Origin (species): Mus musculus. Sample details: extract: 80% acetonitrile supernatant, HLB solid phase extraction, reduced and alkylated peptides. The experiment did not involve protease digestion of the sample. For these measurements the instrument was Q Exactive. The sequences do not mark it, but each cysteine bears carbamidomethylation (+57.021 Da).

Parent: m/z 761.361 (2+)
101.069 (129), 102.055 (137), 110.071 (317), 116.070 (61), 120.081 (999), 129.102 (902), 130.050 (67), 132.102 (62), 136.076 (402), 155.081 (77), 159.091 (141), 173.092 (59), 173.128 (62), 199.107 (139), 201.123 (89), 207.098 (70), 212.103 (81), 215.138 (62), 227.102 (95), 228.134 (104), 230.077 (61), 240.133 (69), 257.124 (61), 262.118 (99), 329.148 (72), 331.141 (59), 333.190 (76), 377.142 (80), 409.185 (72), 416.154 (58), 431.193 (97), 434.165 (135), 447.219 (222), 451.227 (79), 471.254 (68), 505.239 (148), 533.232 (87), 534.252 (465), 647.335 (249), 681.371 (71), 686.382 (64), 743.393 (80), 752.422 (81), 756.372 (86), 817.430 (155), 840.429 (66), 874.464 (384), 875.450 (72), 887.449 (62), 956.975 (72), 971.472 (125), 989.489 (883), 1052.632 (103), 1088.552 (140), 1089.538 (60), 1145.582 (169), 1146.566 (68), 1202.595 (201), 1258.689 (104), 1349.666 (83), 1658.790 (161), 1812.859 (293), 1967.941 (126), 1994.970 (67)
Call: GDFGGVDGGLLSGNEK
Assignment confidence: high
Next best: n/a
Modified residues: none
Elemental formula: C64H100N18O25
Calculated monoisotopic mass: 1520.7107 Da
Share of listed intensity explained: 61%
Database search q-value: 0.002
Protein: Keratin, type I cytoskeletal 13 (Krt13, P08730)
Residues: 82-97
Observed mass: 1520.707 Da
Order not fixed by the main ion series: G1-D2, G9-L10, G13-K16
Ion assignments:
102.06  imm E
120.08  imm F
129.10  y1-H2O
173.13  internal LS-CO
201.12  internal LS
228.13  internal GGL
230.08  internal DGG
262.12  internal FGG
377.14  b4
416.15  b5-H2O
434.17  b5
447.22  y4
505.24  a6
533.23  b6
534.25  y5
647.34  y6
743.39  y7-NH3
817.43  y8
874.46  y9
971.47  y10-H2O
989.49  y10
1088.55  y11
1145.58  y12
1202.60  y13
1349.67  y14